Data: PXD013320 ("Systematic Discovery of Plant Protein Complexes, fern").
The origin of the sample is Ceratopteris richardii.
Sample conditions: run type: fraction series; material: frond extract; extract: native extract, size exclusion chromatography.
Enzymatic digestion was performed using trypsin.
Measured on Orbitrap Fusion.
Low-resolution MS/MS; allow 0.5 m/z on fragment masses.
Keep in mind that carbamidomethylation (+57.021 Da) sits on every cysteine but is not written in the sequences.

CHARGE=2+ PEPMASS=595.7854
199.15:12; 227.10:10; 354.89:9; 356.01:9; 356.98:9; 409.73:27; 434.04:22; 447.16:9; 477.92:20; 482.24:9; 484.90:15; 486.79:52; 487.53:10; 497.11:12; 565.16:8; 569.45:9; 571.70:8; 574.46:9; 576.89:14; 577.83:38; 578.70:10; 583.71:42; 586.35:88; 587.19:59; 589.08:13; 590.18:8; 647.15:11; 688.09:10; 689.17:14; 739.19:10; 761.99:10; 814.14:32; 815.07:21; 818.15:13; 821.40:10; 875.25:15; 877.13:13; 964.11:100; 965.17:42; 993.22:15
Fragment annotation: y4 at 434.04; y7 +GGV at 647.15; y9 +DD at 877.13; y10 +S at 964.11; b2 +IL at 227.10; b9 at 814.14; b8-H2O at 739.19; precursor-H2O^2 at 586.35; b9 iso1 at 815.07; y10 iso1 at 965.17
Best match: ILSDDGGVGSDR [0.99]
Mods: none; Formula: C47H79N15O21; Precursor error: -1.0 ppm; Matched intensity: 41%; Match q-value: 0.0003; Protein: Uncharacterized protein (KP509_01G110900, A0A8T2VJW7); Species: Ceratopteris richardii